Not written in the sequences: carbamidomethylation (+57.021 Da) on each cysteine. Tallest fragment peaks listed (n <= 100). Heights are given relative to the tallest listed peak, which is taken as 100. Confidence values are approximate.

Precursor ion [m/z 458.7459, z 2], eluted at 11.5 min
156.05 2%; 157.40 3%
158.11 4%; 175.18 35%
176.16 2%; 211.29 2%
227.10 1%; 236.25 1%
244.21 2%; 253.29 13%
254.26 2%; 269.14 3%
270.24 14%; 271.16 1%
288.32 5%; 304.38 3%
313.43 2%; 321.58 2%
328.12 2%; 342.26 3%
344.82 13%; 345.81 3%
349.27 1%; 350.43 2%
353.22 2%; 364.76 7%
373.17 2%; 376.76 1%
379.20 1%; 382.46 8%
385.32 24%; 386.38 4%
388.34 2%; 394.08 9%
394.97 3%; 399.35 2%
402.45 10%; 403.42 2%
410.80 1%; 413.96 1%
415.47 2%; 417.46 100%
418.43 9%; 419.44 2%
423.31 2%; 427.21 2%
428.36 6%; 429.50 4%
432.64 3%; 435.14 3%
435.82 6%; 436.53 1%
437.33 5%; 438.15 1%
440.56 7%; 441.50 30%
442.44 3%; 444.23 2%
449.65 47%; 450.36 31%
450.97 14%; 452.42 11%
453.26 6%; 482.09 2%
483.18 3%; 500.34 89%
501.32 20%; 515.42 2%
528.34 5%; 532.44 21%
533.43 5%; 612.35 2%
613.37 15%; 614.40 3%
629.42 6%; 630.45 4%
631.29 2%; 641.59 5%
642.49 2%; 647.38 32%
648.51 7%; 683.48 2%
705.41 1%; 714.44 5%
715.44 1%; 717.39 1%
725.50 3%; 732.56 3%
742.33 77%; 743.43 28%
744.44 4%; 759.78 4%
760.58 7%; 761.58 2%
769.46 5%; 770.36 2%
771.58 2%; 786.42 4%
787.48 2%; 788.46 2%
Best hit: unassigned

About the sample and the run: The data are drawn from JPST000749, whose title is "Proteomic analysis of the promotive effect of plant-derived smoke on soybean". Sample details: organism: Glycine max (soybean). The protease here was trypsin. The instrument was LTQ Orbitrap. Expect fragment mass errors of up to 0.5 m/z.